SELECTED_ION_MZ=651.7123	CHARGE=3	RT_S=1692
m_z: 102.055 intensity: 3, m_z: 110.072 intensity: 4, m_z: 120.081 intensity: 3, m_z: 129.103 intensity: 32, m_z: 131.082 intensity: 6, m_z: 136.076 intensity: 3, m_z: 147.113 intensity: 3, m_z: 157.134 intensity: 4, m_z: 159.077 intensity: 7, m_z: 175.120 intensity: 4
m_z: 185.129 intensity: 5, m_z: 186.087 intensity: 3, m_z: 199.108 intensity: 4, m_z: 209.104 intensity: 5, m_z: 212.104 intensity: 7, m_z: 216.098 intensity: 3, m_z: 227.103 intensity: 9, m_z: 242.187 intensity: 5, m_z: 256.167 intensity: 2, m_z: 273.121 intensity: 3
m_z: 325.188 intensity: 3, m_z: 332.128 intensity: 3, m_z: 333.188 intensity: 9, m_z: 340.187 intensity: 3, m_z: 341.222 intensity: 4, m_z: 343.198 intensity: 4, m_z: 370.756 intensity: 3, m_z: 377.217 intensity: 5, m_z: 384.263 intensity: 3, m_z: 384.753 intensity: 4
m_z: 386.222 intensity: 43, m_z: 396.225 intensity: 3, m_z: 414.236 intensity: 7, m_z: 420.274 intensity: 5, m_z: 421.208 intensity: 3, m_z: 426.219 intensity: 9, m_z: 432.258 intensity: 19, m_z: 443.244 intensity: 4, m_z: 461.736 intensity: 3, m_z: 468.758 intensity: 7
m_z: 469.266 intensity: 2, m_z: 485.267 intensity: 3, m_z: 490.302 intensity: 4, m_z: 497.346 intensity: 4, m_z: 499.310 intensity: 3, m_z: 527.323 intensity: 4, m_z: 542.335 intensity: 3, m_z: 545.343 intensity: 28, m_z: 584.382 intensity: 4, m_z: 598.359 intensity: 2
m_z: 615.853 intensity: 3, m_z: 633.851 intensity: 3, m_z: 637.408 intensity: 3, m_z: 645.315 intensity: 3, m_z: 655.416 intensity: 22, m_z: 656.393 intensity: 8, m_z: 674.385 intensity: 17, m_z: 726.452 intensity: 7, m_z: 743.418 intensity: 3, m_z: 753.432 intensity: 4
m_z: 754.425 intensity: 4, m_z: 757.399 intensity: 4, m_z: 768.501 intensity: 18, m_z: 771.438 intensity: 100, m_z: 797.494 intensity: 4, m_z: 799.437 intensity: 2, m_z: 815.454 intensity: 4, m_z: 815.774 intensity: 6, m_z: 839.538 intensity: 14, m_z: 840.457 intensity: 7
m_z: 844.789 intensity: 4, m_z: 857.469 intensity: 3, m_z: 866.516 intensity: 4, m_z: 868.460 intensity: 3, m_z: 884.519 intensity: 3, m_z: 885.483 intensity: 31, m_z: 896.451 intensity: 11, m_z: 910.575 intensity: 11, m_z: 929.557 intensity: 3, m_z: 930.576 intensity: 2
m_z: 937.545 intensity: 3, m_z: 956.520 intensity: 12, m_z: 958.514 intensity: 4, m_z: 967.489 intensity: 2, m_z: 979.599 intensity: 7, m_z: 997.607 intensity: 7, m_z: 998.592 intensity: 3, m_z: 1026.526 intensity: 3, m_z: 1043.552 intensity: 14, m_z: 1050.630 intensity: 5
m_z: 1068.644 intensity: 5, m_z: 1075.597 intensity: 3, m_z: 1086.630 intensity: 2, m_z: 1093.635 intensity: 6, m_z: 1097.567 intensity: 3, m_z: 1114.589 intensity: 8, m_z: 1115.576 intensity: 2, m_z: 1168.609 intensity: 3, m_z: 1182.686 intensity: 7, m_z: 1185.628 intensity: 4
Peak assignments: y1 +R (175.120); y3 +SA (333.188); y4 +V (432.258); y5 +I (545.343); y6 +E (674.385); y7 +P (771.438); y7++ (386.222); y8 +N (885.483); y8++ (443.244); y9 +A (956.520); y10 +S (1043.552); y11 +A (1114.589); y12 +A (1185.628); b2 +LK (242.187); b5 +ALA (497.346); b6 +S (584.382); b7 +A (655.416); b8 +I (768.501); b8++ (384.753); b9 +A (839.538); b9++ (420.274); b10 +A (910.575); b11 +S (997.607); b11++ (499.310); b12 +A (1068.644); b13 +N (1182.686); y7-H2O (753.432); y7-H2O++ (377.217); y8-NH3 (868.460); y10-NH3 (1026.526); y11-NH3 (1097.567); y12-NH3 (1168.609); b7-H2O (637.408); b11-H2O (979.599); b11-H2O++ (490.302); b12-H2O (1050.630); AS-CO internal (131.082); AL-CO internal (157.134); AS internal (159.077); AL internal (185.129); AN internal (186.087); PE-CO internal (199.108); NP internal (212.104); PE internal (227.103); ALA internal (256.167); SAN internal (273.121); PEI internal (340.187); ALAS internal (343.198); KALA internal (384.263); imm(E) (102.055)
Proposed sequence: LKALASAIAASANPEIVSAR
Certainty: confident, 98%
Runners-up: none in contention
Formula: C85H149N25O27; Explained intensity: 69%; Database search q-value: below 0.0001; Observed mass: 1952.115 Da

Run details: The study's record names Nitratidesulfovibrio vulgaris str. Hildenborough and Methanococcus maripaludis S2. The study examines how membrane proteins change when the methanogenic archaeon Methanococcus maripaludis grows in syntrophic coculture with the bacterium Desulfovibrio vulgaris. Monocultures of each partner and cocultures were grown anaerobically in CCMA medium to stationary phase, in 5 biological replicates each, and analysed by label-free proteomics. The sample: treatment: monoculture; material: whole cells; medium: CCMA medium, anaerobic, 37 °C; time: stationary phase. Digestion: trypsin. Instrument used: Orbitrap Exploris 480. Fragmentation used: HCD.